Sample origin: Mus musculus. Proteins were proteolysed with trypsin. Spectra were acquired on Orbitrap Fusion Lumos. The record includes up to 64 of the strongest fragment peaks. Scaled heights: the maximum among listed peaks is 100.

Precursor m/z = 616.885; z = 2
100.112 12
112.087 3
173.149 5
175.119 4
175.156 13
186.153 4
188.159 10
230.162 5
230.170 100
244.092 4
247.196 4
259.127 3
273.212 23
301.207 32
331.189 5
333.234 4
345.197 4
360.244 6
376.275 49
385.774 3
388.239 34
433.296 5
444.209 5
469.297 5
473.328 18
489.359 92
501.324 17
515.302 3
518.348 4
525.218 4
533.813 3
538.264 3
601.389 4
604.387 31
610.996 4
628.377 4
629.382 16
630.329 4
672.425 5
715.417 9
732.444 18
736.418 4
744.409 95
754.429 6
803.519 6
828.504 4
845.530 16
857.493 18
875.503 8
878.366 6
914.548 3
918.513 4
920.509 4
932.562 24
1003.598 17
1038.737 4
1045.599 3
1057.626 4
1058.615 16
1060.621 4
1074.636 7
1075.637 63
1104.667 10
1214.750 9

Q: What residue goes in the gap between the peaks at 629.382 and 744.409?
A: The gap is 115.027, which matches aspartate (D), residue mass 115.027.

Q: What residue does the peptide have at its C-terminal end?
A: K, that is, lysine.

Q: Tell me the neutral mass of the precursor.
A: Applying (m/z − 1.00728) × 2 yields 1231.755 Da.

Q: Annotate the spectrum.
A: 376.28 y1+; 489.36 y2+; 604.39 y3+; 732.44 y4+; 845.53 y5+; 932.56 y6+; 301.21 b1+; 388.24 b2+; 501.32 b3+; 629.38 b4+; 744.41 b5+; 857.49 b6+; 715.42 y4-NH3+; 828.50 y5-NH3+; 914.55 y6-H2O+; 273.21 a1+; 360.24 a2+; 473.33 a3+; 601.39 a4+; 244.09 internal-QD; 444.21 internal-SLQD; 230.17 whole tag

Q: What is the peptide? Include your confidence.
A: [TMT6plex]-ASLQDLK[TMT6plex]
P(correct): 99%

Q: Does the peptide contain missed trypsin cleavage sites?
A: Zero.

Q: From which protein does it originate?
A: Nischarin (Nisch, Q80TM9), residues 1003 to 1009.

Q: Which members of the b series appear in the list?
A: b1, b2, b3, b4, b5 and b6.